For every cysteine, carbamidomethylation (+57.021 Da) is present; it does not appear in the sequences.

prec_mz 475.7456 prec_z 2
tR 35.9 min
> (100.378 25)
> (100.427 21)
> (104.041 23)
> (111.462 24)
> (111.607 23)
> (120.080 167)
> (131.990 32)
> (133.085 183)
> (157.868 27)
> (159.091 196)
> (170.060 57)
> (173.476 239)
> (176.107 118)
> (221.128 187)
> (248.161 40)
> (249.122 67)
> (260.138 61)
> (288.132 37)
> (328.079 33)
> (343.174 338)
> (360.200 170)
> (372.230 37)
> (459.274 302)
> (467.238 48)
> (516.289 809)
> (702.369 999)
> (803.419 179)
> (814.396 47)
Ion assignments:
360.20 y(3) +ANR
459.27 y(4) +V
516.29 y(5) +G
702.37 y(6) +W
803.42 y(7) +T
249.12 b(2) +FT
343.17 y(3)-NH3
221.13 a(2)
467.24 precursor-NH3^2
260.14 TW-CO internal
288.13 TW internal
120.08 imm(F)
159.09 imm(W)
Likeliest peptide: FTWGVANR, probability 0.99
Formula: C44H63N13O11
Calculated mass: 949.4770 Da
Mass error: -0.4 ppm
Bond coverage: 5 of 7
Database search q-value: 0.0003
From protein: Glutamine synthetase (gln1, B6JVF1)
Neutral mass: 949.477 Da
Order not fixed by the main ion series: A6-R8

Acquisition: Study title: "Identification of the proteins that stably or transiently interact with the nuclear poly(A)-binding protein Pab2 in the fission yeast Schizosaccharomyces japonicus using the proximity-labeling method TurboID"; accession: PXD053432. Sample source (organism): Schizosaccharomyces japonicus. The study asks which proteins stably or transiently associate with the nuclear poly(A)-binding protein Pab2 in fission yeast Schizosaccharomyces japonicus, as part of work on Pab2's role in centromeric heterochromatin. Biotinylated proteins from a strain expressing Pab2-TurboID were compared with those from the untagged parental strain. Sample details: material: vegetative cells; genotype: Pab2-TurboID fusion; treatment: bait: Pab2-TurboID proximity labeling; extract: streptavidin enrichment of biotinylated proteins. The protease here was trypsin. The instrument was Orbitrap Fusion, and the fragmentation method was HCD.